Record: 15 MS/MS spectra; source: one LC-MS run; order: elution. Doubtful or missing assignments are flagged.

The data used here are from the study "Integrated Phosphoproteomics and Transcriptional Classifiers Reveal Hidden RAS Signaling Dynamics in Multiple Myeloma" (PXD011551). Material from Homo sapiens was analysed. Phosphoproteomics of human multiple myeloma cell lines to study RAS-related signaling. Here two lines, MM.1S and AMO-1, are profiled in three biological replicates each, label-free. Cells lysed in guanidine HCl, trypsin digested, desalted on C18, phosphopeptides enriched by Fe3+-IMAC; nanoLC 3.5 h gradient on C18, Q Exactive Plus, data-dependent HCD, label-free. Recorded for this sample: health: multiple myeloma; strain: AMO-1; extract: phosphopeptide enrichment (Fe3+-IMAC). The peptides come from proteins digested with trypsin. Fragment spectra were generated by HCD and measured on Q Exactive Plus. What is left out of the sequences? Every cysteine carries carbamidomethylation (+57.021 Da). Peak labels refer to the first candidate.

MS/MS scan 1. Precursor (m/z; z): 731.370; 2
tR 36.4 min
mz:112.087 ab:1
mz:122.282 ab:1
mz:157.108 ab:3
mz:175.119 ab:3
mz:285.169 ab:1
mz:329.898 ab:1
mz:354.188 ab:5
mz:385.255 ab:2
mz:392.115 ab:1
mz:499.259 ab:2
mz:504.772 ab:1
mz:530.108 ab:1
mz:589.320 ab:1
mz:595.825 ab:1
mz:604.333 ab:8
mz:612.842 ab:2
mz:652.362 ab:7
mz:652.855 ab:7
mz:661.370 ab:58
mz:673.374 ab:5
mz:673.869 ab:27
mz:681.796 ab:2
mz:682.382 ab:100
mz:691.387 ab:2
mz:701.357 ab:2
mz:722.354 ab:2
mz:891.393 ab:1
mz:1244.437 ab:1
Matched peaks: none made
Proposed peptide: unknown

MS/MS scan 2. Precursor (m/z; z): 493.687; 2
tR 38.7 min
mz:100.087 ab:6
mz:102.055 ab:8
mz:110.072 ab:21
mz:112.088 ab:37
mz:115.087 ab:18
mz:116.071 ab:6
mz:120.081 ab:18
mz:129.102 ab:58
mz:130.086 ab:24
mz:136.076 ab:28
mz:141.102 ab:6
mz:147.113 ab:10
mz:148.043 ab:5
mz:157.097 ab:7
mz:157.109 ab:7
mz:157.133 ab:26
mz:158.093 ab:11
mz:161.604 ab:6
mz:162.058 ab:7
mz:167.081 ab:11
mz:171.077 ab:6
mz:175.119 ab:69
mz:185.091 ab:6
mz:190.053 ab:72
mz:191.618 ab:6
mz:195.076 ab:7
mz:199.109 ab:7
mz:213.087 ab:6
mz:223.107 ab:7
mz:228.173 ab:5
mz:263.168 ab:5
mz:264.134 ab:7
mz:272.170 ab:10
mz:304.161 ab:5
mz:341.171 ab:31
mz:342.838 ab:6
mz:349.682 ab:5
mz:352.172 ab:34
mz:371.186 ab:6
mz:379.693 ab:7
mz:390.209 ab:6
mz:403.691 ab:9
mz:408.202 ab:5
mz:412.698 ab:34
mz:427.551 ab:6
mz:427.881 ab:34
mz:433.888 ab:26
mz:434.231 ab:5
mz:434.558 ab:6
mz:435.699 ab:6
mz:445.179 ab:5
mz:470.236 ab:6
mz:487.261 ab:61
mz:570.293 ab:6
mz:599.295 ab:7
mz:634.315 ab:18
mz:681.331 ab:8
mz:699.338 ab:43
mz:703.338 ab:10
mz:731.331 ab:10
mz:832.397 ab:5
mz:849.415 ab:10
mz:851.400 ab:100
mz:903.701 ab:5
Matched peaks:
175.12,y1
390.21,y3
487.26,y4
190.05,b1
157.11,y1-H2O
158.09,y1-NH3
470.24,y4-NH3
570.29,y5-H3PO4
699.34,y6-H3PO4
162.06,a1
102.06,immonium E
112.09,immonium R-NH3
Proposed peptide: (ac)-M(ox)ET(ph)PSQR
P(correct): 0.85
Monoisotopic mass: 985.3576 Da; Backbone bonds with an ion: 4 of 6; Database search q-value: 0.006; Species: Homo sapiens

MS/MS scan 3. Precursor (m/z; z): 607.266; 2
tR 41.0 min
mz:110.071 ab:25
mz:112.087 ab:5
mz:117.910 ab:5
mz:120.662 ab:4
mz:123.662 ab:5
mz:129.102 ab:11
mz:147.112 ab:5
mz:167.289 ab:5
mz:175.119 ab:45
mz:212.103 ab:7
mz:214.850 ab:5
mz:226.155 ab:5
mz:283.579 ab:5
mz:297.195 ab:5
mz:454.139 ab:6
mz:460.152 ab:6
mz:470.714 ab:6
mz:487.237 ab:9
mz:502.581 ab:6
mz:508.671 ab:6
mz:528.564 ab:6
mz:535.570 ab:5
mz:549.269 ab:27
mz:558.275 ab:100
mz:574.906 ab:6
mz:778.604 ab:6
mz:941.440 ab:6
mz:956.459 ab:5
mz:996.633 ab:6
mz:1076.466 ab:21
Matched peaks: none made
Proposed peptide: none found

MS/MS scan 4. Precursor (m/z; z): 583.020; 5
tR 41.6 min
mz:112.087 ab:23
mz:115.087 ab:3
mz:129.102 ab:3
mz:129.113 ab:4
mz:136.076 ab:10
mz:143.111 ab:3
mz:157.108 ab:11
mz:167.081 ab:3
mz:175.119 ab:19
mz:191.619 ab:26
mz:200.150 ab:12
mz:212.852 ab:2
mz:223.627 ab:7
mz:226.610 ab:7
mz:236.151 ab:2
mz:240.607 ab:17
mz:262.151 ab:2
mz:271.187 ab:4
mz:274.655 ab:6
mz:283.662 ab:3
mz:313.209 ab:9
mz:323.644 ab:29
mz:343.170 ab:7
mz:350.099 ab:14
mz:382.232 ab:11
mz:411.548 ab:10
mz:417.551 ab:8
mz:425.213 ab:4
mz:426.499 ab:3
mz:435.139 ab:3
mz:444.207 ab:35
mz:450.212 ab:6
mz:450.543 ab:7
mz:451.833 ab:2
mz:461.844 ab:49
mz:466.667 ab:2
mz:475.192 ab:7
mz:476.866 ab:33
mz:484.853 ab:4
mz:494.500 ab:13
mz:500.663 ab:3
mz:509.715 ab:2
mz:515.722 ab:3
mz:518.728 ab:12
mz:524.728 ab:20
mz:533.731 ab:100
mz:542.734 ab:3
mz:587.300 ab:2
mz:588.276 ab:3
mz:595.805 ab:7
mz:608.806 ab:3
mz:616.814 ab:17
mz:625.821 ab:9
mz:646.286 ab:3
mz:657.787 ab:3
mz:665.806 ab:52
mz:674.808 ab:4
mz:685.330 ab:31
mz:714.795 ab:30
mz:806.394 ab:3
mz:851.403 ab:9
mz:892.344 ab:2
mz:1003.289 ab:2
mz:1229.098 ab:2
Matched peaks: none made
Proposed peptide: none found

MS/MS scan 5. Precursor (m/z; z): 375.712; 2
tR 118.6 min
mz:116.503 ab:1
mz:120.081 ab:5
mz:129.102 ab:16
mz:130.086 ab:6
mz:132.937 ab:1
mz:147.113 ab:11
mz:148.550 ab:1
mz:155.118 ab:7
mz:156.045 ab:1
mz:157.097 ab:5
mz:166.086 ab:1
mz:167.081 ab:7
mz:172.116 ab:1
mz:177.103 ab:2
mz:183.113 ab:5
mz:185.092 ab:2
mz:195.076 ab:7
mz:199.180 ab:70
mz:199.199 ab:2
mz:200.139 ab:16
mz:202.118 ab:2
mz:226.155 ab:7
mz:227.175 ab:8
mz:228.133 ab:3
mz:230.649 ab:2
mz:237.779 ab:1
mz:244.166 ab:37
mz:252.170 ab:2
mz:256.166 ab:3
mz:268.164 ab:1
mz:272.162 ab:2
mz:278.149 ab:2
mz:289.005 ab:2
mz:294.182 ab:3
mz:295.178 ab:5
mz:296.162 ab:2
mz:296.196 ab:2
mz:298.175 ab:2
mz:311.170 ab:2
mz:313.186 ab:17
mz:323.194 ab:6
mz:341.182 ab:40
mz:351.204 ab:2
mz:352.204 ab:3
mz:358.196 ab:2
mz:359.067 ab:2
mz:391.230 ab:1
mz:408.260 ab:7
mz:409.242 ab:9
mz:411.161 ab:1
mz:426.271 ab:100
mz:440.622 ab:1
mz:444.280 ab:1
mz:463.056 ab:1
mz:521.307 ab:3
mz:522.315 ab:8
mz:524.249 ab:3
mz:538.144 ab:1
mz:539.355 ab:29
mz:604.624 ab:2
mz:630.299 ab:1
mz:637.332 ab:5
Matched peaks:
147.11,y1
244.17,y2
391.23,y3
129.10,y1-H2O
130.09,y1-NH3
226.16,y2-H2O
120.08,immonium F
Proposed peptide: KSSGFPK
P(correct): 0.25
Could also be: LTANGFK 0.20

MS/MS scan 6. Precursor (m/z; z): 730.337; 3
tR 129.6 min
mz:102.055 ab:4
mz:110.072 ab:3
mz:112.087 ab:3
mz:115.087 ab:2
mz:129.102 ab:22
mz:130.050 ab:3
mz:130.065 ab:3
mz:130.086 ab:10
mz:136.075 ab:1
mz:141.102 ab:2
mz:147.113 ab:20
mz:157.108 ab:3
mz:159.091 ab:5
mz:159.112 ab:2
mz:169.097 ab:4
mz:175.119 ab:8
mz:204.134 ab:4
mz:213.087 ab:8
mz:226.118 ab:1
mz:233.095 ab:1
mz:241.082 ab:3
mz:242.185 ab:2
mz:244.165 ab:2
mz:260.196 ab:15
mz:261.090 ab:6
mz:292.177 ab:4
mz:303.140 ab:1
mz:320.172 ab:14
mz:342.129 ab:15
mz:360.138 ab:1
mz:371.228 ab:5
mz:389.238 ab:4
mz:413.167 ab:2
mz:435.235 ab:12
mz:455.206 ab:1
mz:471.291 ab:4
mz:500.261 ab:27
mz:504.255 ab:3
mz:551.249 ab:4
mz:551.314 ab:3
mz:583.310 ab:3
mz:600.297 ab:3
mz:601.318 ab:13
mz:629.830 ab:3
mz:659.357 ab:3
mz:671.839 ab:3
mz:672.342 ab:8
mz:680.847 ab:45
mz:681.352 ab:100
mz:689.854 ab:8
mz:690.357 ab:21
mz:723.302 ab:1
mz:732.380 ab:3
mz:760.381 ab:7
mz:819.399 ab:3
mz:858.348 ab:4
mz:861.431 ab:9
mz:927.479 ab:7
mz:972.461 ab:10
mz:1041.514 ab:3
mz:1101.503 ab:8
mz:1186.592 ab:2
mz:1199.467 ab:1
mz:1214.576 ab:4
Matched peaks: none made
Proposed peptide: none found

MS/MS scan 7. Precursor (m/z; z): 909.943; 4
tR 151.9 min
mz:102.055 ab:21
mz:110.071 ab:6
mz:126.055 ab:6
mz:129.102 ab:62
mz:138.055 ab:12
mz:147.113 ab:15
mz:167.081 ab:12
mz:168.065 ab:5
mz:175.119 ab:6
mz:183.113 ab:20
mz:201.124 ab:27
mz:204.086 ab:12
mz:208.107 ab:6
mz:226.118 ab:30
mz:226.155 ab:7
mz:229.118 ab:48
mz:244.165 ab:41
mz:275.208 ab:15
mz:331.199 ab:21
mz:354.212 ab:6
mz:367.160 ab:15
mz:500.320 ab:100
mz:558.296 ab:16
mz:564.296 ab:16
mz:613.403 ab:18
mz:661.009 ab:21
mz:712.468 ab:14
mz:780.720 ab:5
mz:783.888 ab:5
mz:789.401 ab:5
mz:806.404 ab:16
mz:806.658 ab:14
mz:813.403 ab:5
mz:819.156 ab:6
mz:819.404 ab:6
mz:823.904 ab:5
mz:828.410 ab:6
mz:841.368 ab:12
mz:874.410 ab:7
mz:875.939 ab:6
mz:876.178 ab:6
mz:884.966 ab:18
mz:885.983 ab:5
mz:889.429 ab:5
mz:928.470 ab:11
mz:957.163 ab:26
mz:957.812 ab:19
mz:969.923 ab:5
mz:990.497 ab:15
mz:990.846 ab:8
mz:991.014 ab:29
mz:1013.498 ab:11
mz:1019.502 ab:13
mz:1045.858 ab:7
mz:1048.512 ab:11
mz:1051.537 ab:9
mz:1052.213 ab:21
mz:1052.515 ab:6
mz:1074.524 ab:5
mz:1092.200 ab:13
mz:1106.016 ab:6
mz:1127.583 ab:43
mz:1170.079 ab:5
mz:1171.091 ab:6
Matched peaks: none made
Proposed peptide: no confident match

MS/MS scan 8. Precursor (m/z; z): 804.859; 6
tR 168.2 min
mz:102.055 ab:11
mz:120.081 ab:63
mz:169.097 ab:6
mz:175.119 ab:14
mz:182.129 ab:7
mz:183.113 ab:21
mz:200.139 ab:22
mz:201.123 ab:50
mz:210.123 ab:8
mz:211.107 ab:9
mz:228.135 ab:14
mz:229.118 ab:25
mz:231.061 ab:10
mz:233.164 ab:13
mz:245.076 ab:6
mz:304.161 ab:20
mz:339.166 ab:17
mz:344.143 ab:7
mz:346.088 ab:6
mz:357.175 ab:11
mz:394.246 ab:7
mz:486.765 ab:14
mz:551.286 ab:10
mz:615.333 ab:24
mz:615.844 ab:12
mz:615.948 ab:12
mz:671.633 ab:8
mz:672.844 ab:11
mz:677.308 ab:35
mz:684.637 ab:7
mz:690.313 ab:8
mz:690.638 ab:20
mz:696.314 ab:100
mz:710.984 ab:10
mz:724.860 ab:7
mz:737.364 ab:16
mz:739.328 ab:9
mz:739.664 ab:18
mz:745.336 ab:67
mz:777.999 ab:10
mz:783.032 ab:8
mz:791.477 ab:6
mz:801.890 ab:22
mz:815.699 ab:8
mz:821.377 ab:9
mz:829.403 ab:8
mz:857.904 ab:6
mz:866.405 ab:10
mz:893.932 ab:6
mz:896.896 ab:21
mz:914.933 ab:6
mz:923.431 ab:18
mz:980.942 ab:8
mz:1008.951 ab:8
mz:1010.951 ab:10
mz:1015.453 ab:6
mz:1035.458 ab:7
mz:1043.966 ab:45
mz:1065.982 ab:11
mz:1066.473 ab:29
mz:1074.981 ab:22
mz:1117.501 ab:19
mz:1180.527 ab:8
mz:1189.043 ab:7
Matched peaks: none made
Proposed peptide: not identified

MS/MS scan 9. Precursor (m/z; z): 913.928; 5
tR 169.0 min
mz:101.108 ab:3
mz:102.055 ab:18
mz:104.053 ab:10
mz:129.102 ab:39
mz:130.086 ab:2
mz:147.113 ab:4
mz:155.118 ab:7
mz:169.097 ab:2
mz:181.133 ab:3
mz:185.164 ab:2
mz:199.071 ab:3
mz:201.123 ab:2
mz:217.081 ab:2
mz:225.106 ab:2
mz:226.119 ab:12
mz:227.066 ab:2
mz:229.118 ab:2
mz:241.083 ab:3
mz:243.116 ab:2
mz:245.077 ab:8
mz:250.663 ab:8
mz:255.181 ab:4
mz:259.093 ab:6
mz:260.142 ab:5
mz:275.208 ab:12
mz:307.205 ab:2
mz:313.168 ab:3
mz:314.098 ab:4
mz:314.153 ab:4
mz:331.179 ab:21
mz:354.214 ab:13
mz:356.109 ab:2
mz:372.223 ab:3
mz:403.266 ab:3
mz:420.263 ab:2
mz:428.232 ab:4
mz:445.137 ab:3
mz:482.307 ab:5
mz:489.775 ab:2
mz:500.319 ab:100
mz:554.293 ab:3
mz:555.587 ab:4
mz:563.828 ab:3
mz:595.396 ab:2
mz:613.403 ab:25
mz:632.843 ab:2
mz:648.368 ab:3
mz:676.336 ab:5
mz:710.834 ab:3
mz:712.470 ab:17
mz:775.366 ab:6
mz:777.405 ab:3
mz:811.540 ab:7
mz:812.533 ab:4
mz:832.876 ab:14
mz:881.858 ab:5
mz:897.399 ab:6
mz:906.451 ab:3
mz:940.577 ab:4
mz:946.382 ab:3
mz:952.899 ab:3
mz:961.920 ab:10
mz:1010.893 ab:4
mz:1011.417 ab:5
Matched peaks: none made
Proposed peptide: no confident match

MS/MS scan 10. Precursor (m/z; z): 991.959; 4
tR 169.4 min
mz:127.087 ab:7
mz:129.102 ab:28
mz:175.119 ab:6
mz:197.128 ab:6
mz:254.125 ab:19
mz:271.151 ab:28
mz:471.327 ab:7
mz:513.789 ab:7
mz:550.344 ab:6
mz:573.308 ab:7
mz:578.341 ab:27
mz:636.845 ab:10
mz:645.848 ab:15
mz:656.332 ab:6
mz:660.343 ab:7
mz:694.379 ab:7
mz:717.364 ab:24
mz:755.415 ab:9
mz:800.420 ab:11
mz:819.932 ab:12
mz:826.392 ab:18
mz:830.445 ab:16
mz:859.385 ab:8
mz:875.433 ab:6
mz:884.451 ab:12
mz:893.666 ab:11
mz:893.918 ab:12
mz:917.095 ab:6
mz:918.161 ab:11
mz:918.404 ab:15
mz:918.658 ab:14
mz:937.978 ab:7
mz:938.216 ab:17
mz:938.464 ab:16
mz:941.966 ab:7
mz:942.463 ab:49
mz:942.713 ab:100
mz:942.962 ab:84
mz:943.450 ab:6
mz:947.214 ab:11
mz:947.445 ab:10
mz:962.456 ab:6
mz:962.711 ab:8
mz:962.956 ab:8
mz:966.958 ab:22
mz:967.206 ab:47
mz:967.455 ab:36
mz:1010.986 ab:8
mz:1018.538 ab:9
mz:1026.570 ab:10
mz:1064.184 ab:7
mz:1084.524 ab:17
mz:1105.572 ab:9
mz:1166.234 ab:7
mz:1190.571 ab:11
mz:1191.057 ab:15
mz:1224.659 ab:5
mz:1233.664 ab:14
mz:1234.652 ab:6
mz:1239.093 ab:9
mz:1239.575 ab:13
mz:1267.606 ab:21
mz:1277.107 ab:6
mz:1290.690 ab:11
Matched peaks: none made
Proposed peptide: no peptide assigned

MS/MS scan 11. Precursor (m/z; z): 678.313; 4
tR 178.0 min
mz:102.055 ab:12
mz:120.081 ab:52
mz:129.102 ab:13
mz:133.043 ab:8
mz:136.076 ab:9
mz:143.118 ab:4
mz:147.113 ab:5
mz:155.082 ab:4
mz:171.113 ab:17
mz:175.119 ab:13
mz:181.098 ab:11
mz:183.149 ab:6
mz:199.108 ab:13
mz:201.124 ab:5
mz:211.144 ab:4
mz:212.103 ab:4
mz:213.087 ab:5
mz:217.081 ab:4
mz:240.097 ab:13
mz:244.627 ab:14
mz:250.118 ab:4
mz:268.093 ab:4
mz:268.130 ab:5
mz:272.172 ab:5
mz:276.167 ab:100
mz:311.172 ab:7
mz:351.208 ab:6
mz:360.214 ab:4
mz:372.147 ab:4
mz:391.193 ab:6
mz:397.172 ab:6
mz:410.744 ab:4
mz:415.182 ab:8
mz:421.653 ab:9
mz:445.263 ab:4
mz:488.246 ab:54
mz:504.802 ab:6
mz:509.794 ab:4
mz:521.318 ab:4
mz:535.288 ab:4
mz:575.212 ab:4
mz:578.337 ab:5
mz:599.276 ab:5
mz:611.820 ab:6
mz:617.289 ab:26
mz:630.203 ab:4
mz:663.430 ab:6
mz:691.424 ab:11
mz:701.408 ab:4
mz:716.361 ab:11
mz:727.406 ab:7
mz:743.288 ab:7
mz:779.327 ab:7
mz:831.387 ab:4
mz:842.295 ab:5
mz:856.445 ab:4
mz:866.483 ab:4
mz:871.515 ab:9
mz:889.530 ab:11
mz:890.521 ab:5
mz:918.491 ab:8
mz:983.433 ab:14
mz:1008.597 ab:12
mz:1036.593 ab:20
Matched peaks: none made
Proposed peptide: unidentified

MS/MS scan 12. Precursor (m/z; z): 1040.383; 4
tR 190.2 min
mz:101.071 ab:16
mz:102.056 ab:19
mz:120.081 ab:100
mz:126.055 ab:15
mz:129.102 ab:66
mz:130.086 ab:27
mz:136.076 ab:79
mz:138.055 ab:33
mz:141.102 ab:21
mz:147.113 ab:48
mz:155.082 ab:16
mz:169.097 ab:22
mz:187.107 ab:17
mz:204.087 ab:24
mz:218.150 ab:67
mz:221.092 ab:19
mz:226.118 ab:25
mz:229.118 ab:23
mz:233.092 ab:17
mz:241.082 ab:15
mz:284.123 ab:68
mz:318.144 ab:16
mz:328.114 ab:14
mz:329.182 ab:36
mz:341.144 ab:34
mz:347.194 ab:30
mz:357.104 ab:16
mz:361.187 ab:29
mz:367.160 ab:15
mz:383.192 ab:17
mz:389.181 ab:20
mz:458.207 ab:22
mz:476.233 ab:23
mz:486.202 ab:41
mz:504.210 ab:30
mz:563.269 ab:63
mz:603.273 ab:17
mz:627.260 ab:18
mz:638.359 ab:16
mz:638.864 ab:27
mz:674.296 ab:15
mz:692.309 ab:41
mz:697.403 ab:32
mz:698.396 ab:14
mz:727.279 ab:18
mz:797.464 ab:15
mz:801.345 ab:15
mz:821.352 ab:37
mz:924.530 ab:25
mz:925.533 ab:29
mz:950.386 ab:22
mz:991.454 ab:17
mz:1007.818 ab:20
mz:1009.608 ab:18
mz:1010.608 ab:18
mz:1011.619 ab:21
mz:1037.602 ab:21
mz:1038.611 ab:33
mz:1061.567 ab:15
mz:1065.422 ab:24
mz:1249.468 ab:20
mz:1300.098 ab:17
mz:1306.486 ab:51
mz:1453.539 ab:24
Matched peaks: none made
Proposed peptide: not identified

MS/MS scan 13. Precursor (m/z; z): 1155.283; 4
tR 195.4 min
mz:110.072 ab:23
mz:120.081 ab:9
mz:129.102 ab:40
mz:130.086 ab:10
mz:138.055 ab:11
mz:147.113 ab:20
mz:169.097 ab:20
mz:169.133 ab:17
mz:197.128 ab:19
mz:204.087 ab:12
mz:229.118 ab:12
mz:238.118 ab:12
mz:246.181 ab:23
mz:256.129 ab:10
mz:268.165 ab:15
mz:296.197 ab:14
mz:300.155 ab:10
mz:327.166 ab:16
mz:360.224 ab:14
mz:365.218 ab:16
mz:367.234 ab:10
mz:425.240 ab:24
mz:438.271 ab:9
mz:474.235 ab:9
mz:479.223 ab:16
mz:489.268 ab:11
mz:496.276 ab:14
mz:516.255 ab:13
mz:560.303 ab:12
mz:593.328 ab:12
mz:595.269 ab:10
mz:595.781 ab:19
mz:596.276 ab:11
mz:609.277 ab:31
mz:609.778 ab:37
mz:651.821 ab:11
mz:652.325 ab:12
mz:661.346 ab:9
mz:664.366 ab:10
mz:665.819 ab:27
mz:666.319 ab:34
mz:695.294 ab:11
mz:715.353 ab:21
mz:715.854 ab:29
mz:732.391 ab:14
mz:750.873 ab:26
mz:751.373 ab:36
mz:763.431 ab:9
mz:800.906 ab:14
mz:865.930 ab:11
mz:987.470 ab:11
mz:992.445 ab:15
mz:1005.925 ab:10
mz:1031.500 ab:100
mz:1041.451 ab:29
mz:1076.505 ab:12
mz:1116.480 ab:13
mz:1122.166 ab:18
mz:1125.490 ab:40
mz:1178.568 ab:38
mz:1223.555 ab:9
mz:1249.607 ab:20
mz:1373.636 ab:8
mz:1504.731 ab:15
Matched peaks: none made
Proposed peptide: unassigned

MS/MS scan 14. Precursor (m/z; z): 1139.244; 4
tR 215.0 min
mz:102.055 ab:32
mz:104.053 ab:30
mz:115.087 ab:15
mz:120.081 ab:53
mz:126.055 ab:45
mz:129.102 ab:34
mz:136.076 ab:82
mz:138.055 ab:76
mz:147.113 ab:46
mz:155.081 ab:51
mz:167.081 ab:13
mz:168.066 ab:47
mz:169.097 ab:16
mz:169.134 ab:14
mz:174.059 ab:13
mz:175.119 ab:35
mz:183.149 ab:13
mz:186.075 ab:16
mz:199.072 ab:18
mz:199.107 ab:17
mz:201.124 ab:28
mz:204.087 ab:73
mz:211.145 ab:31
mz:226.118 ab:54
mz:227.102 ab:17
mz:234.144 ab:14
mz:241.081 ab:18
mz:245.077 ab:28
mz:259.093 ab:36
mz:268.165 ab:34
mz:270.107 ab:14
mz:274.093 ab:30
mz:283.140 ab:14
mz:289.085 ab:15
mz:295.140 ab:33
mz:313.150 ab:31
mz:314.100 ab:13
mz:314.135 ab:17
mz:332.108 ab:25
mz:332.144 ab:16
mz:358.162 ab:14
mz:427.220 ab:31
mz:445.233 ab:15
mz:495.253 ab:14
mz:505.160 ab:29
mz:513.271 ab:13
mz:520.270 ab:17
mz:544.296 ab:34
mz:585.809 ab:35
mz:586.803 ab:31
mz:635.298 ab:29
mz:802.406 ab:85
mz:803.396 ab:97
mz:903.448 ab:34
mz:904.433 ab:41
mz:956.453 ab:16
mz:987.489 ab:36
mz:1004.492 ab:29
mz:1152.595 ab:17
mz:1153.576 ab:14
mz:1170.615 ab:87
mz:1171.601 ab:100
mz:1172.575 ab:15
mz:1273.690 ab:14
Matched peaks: none made
Proposed peptide: no peptide assigned

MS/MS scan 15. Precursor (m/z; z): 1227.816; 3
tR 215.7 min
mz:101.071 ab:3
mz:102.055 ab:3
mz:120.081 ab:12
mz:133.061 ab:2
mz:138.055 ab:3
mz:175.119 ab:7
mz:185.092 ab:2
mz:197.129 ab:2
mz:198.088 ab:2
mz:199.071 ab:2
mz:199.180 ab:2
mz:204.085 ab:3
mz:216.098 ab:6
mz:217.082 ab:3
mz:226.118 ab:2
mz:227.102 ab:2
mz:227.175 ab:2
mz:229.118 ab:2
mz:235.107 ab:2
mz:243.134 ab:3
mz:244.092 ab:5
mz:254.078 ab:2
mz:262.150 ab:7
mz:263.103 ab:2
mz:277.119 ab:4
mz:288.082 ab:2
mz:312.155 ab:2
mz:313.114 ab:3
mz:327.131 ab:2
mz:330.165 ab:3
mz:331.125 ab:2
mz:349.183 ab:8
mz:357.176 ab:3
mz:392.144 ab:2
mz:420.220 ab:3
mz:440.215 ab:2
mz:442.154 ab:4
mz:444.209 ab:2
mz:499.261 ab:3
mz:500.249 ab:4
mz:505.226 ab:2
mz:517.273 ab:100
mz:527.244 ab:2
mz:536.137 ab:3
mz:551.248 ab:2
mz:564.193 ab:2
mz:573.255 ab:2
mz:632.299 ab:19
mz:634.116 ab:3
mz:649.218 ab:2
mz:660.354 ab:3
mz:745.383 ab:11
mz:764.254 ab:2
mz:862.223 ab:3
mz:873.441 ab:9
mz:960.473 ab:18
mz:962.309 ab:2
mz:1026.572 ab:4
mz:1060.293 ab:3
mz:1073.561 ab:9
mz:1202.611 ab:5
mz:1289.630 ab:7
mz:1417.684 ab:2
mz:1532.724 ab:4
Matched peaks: none made
Proposed peptide: unknown